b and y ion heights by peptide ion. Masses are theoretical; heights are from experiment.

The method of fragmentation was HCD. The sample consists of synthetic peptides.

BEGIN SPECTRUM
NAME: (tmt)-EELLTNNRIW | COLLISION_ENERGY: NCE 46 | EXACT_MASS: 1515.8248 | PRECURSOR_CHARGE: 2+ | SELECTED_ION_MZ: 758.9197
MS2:
205.097|10.0 (y1+)
318.181|4.0 (y2+)
359.213|38.0 (b1+)
474.282|5.0 (y3+)
488.255|100.0 (b2+)
588.325|5.0 (y4+)
600.333|8.0 (b8++)
601.339|81.0 (b3+)
702.368|3.0 (y5+)
714.424|35.0 (b4+)
803.416|4.0 (y6+)
815.471|11.0 (b5+)
916.500|3.0 (y7+)
929.514|6.0 (b6+)
1029.584|4.0 (y8+)
1043.557|6.0 (b7+)
1158.627|5.0 (y9+)
END SPECTRUM

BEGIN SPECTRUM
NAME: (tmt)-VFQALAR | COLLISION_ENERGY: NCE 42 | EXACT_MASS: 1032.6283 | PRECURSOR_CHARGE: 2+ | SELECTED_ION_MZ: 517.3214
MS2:
175.119|100.0 (y1+)
246.156|11.0 (y2+)
329.239|39.0 (b1+)
359.240|6.0 (y3+)
430.277|9.0 (y4+)
476.307|25.0 (b2+)
558.336|7.0 (y5+)
604.366|51.0 (b3+)
675.403|59.0 (b4+)
705.404|24.0 (y6+)
788.487|13.0 (b5+)
END SPECTRUM

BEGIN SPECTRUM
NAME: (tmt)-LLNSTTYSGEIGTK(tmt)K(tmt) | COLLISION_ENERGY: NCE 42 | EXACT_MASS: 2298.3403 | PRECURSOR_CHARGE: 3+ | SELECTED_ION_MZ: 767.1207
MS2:
343.254|100.0 (b1+)
367.270|3.0 (y2++)
376.276|40.0 (y1+)
417.794|3.0 (y3++)
446.305|16.0 (y4++)
456.338|40.0 (b2+)
502.847|14.0 (y5++)
567.368|3.0 (y6++)
570.381|33.0 (b3+)
595.879|5.0 (y7++)
639.395|11.0 (y8++)
657.413|18.0 (b4+)
720.927|4.0 (y9++)
733.534|10.0 (y2+)
758.461|16.0 (b5+)
771.451|4.0 (y10++)
821.974|2.0 (y11++)
834.581|5.0 (y3+)
859.509|16.0 (b6+)
865.490|2.0 (y12++)
891.603|24.0 (y4+)
922.512|2.0 (y13++)
962.543|1.0 (b14++)
1022.572|4.0 (b7+)
1109.604|4.0 (b8+)
1133.729|2.0 (y6+)
1166.625|4.0 (b9+)
1190.751|6.0 (y7+)
1277.783|6.0 (y8+)
1295.668|5.0 (b10+)
1408.752|1.0 (b11+)
1440.846|2.0 (y9+)
1541.894|2.0 (y10+)
END SPECTRUM

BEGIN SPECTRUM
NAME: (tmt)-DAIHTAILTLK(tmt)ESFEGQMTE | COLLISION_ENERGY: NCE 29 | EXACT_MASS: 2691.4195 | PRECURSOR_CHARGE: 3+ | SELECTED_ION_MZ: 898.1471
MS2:
148.060|11.0 (y1+)
249.108|54.0 (y2+)
333.692|18.0 (b4++)
345.197|7.0 (b1+)
380.149|23.0 (y3+)
384.216|40.0 (b5++)
416.234|7.0 (b2+)
419.735|86.0 (b6++)
476.277|100.0 (b7++)
529.318|20.0 (b3+)
532.819|50.0 (b8++)
583.343|27.0 (b9++)
666.377|14.0 (b4+)
694.271|9.0 (y6+)
767.425|11.0 (b5+)
818.514|95.0 (b11++)
838.462|8.0 (b6+)
883.035|72.0 (b12++)
926.551|59.0 (b13++)
951.546|15.0 (b7+)
1000.085|43.0 (b14++)
1064.606|91.0 (b15++)
1093.117|34.0 (b16++)
1157.146|90.0 (b17++)
1222.667|23.0 (b18++)
1414.672|14.0 (y10+)
1527.756|7.0 (y11+)
1628.804|8.0 (y12+)
END SPECTRUM

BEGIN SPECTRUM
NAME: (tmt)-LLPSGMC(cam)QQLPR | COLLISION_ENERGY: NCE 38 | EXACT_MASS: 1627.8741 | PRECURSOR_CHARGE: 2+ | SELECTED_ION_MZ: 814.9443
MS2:
175.119|7.0 (y1+)
272.172|15.0 (y2+)
343.254|100.0 (b1+)
385.256|4.0 (y3+)
456.338|45.0 (b2+)
513.314|3.0 (y4+)
553.391|1.0 (b3+)
587.279|2.0 (y10++)
640.423|3.0 (b4+)
641.373|2.0 (y5+)
697.445|8.0 (b5+)
801.404|3.0 (y6+)
828.485|10.0 (b6+)
932.444|1.0 (y7+)
988.516|4.0 (b7+)
989.466|5.0 (y8+)
1076.498|4.0 (y9+)
1116.574|2.0 (b8+)
1173.550|37.0 (y10+)
1244.633|1.0 (b9+)
1286.634|8.0 (y11+)
END SPECTRUM

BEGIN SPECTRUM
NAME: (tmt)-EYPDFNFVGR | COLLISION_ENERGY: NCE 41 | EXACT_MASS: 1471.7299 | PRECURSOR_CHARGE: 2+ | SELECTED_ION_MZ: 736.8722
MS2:
175.119|45.0 (y1+)
232.140|17.0 (y2+)
359.213|100.0 (b1+)
478.277|10.0 (y4+)
522.276|53.0 (b2+)
592.320|6.0 (y5+)
734.356|82.0 (b4+)
739.389|85.0 (y6+)
854.416|12.0 (y7+)
881.424|17.0 (b5+)
951.468|31.0 (y8+)
995.467|37.0 (b6+)
1114.532|29.0 (y9+)
1142.536|4.0 (b7+)
1298.625|6.0 (b9+)
END SPECTRUM

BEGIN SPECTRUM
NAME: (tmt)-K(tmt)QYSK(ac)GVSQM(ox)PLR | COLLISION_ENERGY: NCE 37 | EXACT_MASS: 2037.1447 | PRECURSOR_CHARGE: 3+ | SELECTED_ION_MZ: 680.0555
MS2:
175.119|67.0 (y1+)
288.203|3.0 (y2+)
294.218|23.0 (b1++)
358.247|52.0 (b2++)
385.256|34.0 (y3+)
439.779|45.0 (b3++)
483.295|34.0 (b4++)
532.291|2.0 (y4+)
568.347|62.0 (b5++)
587.428|15.0 (b1+)
596.858|100.0 (b6++)
646.392|93.0 (b7++)
660.350|3.0 (y5+)
689.908|72.0 (b8++)
715.487|9.0 (b2+)
747.382|8.0 (y6+)
753.938|69.0 (b9++)
827.455|10.0 (b10++)
878.550|5.0 (b3+)
903.472|8.0 (y8+)
965.582|7.0 (b4+)
1135.688|7.0 (b5+)
1160.609|6.0 (y10+)
1192.709|5.0 (b6+)
1291.777|4.0 (b7+)
END SPECTRUM

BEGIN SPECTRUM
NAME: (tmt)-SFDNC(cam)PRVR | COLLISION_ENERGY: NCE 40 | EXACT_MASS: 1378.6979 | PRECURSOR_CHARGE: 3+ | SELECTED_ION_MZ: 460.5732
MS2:
175.119|66.0 (y1+)
264.174|15.0 (y4++)
274.187|24.0 (y2+)
317.202|40.0 (b1+)
344.190|9.0 (y5++)
401.211|62.0 (y6++)
458.725|6.0 (y7++)
464.271|39.0 (b2+)
527.341|11.0 (y4+)
532.259|8.0 (y8++)
553.766|5.0 (b7++)
579.298|100.0 (b3+)
687.372|2.0 (y5+)
693.341|33.0 (b4+)
801.415|3.0 (y6+)
853.371|3.0 (b5+)
916.442|2.0 (y7+)
950.424|2.0 (b6+)
END SPECTRUM

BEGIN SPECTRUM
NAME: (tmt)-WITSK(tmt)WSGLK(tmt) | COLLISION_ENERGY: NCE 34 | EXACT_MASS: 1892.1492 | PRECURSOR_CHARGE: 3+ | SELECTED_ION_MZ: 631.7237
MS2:
376.276|3.0 (y1+)
416.250|4.0 (b1+)
529.334|2.0 (b2+)
537.839|3.0 (b5++)
546.381|2.0 (y3+)
630.879|2.0 (b6++)
632.395|100.0 (y7++)
633.413|2.0 (y4+)
674.395|1.0 (b7++)
682.919|4.0 (y8++)
739.461|4.0 (y9++)
819.493|1.0 (y5+)
END SPECTRUM

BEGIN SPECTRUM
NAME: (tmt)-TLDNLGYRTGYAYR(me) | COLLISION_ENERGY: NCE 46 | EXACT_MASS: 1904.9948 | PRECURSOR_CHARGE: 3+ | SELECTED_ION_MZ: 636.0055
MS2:
189.135|100.0 (y1+)
331.218|37.0 (b1+)
352.198|8.0 (y2+)
423.235|9.0 (y3+)
444.302|18.0 (b2+)
450.738|1.0 (y7++)
559.329|69.0 (b3+)
560.780|1.0 (y9++)
581.825|2.0 (b8++)
586.298|5.0 (y4+)
617.322|2.0 (y10++)
643.320|16.0 (y5+)
660.859|4.0 (b10++)
673.372|39.0 (b4+)
742.391|3.0 (b11++)
744.367|17.0 (y6+)
786.456|5.0 (b5+)
788.399|1.0 (y13++)
843.477|9.0 (b6+)
1006.541|2.0 (b7+)
END SPECTRUM

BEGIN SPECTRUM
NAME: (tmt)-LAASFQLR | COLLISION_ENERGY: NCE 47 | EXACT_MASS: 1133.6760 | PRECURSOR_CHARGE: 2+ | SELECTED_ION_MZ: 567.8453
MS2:
175.119|100.0 (y1+)
288.203|14.0 (y2+)
343.254|44.0 (b1+)
414.291|49.0 (b2+)
416.262|5.0 (y3+)
485.328|56.0 (b3+)
563.330|5.0 (y4+)
572.361|88.0 (b4+)
650.362|6.0 (y5+)
719.429|15.0 (b5+)
721.399|7.0 (y6+)
792.436|18.0 (y7+)
847.488|6.0 (b6+)
END SPECTRUM